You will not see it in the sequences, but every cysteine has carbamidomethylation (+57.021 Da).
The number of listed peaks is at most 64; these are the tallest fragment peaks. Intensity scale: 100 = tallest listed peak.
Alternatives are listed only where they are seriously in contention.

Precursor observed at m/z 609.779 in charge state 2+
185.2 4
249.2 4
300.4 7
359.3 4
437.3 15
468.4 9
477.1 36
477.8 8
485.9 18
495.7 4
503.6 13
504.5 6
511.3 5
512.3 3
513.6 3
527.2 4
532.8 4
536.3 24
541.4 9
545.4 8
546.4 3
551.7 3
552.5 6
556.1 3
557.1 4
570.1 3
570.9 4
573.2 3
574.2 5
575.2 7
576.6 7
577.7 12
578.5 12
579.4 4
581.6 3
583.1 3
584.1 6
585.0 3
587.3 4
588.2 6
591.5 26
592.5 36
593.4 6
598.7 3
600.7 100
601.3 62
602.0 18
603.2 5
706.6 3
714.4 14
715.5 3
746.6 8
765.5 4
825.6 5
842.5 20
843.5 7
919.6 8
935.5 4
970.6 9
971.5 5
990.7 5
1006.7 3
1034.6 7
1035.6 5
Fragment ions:
y1	185.2
y2	300.4
b3-H2O	359.3
y3	437.3
y7-H2O²⁺	477.1
y7²⁺	485.9
y8²⁺	536.3
parent-H2O²⁺	600.7
y5	714.4
y5 isotope	715.5
b6-NH3	765.5
y6-NH3	825.6
y6	842.5
y6 isotope	843.5
b7	919.6
y7	970.6
y7 isotope	971.5
b8	1034.6
b8 isotope	1035.6
Interpretation: FTQQNYHDR[Label:13C(6)15N(4)] (very high, 99%)
Molecular formula: C46[13C]6H73N13[15N]4O17
Share of listed intensity explained: 45%
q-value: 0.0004
Protein match: GTP-binding protein 4 (GTPBP4, Q9BZE4)
Location: 53-61
Protein's organism: Homo sapiens
Order not fixed by the main ion series: N5-Y6

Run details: The sample was sourced from Homo sapiens. Recorded for this sample: strain: HCT116; material: cells; treatment: anti-FLAG immunoprecipitation (iChIP of p16INK4A locus). The peptides come from proteins digested with trypsin. Precursors were fragmented using CID; instrument: LTQ Orbitrap Velos. Expect fragment mass errors of up to 0.5 m/z.